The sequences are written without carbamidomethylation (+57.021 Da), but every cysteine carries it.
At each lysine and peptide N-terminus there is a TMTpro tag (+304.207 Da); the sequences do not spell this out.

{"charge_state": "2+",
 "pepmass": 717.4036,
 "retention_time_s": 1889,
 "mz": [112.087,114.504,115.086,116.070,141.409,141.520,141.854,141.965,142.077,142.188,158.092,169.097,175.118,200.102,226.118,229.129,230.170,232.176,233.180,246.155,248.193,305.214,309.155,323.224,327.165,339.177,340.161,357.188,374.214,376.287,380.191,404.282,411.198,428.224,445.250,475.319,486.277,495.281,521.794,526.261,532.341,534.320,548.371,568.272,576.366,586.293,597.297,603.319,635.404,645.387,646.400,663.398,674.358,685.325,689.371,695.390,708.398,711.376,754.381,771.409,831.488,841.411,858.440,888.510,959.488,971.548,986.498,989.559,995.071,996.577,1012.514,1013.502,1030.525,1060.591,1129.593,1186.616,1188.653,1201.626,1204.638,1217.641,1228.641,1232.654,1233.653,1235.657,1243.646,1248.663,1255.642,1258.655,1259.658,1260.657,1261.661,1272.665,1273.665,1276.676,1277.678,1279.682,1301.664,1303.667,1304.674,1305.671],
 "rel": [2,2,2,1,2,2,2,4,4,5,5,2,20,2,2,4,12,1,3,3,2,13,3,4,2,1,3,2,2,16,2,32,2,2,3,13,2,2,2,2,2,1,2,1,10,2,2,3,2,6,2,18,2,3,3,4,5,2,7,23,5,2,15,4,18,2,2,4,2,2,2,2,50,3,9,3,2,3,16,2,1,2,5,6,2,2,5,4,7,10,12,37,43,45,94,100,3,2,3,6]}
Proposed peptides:
1. VATSPAGTAQAR (prob. 0.99)
Intensity explained: 38% | Bonds covered: 11 of 11 | Taxon: Homo sapiens | Cleavage: one end was not made by the enzyme
Peak annotations: 112.087 is immonium R-NH3, 158.092 is y1-NH3, 175.118 is y1, 226.118 is PAG internal, 229.129 is y2-NH3, 246.155 is y2, 305.214 is intact tag, 327.165 is PAGT internal, 357.188 is y3-NH3, 374.214 is y3, 376.287 is a1, 404.282 is b1, 428.224 is y4-NH3, 445.250 is y4, 475.319 is b2, 526.261 is PAGTAQ internal, 548.371 is a3, 576.366 is b3, 586.293 is y6-NH3, 603.319 is y6, 635.404 is a4, 645.387 is b4-H2O, 663.398 is b4, 674.358 is y7, 708.398 is p-H2O++, 754.381 is y8-NH3, 771.409 is y8, 831.488 is b6, 841.411 is y9-NH3, 858.440 is y9, 888.510 is b7, 959.488 is y10, 971.548 is b8-H2O, 989.559 is b8, 1012.514 is y11-H2O, 1013.502 is y11-NH3, 1030.525 is y11, 1060.591 is b9, 1188.653 is b10

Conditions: The sample was obtained from Homo sapiens. Digestion: trypsin. Setup: Orbitrap Exploris 480, HCD.